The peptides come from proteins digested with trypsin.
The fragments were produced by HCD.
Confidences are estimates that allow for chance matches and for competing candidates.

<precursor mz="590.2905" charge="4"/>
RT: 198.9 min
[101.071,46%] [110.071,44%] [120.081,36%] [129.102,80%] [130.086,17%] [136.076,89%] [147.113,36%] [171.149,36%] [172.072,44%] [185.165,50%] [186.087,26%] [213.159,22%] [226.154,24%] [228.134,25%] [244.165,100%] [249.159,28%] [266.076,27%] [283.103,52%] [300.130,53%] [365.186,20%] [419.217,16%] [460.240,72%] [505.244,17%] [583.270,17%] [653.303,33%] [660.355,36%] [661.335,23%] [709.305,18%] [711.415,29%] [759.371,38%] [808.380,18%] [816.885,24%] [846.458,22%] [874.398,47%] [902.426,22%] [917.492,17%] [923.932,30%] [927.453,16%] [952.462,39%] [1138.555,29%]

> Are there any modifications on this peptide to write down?
Yes, this peptide carries deamidation on N8 and carbamidomethylation on C16.

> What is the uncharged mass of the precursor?
The neutral mass is 2357.133 Da, from (m/z − 1.00728) × 4.

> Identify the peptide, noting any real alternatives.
{"NGQLVVDN(deam)HEISVYQC(cam)KEPK": 0.99}

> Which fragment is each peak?
101.071 imm Q, 110.071 imm H, 129.102 y(1)-18, 130.086 y(1)-17, 136.076 imm Y, 147.113 y(1), 172.072 b(2), 185.165 int LV-28, 186.087 int GQ, 213.159 int LV, 226.154 y(2)-18, 244.165 y(2), 283.103 b(3)-17, 300.130 b(3), 583.270 y(14)^3, 661.335 y(5), 759.371 y(12)^2, 808.380 y(13)-17^2, 816.885 y(13)^2, 874.398 y(14)^2, 923.932 y(15)^2, 952.462 y(7), 1138.555 y(9)

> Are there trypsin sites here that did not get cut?
Missed sites: 1, after K17.